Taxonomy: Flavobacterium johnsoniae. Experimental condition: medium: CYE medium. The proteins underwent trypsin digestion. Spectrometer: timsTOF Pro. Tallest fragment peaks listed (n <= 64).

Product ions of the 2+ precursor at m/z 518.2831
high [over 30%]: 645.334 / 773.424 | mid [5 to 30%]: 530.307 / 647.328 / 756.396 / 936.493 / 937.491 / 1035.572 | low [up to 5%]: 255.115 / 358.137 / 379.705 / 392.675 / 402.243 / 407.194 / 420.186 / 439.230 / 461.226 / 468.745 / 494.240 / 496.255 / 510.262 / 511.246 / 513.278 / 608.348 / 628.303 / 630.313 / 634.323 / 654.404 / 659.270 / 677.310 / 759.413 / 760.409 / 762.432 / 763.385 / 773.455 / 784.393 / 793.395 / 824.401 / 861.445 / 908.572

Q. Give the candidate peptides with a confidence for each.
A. VYKDQNLR, 99%

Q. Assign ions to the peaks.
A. y6 at 773.424, y5 at 645.334, y4 at 530.307, y7 at 936.493, y6-NH3 at 756.396, y7^2 at 468.745, int DQN at 358.137, int YKD at 407.194, y4-NH3 at 513.278, b7 at 861.445, y3 at 402.243, y5-NH3 at 628.303, b5 at 634.323

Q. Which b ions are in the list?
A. b5 and b7.

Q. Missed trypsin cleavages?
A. The chain stayed uncut after K3, which makes 1.

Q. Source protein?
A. Ribonucleoside-diphosphate reductase, alpha chain (Fjoh_4065, A5FCJ4), residues 252 to 259.